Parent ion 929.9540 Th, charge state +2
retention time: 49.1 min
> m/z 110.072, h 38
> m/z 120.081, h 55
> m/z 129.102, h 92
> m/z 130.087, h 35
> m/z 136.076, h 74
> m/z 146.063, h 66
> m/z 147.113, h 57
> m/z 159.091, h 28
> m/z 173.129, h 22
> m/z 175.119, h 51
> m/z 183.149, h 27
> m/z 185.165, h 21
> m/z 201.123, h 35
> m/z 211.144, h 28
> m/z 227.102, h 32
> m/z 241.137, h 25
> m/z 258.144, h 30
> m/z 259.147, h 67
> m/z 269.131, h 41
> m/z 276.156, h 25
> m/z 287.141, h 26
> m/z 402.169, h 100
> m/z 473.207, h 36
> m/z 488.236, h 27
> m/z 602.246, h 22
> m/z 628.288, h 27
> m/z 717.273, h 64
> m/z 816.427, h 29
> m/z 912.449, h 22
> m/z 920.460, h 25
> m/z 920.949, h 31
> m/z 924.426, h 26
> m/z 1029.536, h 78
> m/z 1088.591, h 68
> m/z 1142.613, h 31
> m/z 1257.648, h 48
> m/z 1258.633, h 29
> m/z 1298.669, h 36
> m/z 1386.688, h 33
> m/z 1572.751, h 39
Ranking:
* (+26.02)-M(+15.99)LDAEDIVNTARPDEK (0.90)
Neutral mass: 1857.893 Da | Residues the ladder does not order: M1-L2, V8-N9, T10-R12, P13-D14
Peak labels:
129.102  y(1)-H2O
130.087  y(1)-NH3
146.063  a(1)
147.113  y(1)
258.144  y(2)-H2O
259.147  a(2)
269.131  b(2)-H2O
276.156  y(2)
287.141  b(2)
402.169  b(3)
473.207  b(4)
488.236  y(4)
602.246  b(5)
717.273  b(6)
816.427  y(7)
912.449  y(8)-H2O
920.949  p-H2O 2+
1029.536  y(9)
1142.613  y(10)
1257.648  y(11)
1386.688  y(12)
1572.751  y(14)

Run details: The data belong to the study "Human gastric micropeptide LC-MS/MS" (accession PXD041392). Species sampled: Homo sapiens. Digestion enzyme: trypsin. Run on Orbitrap Fusion Lumos, fragmented with HCD.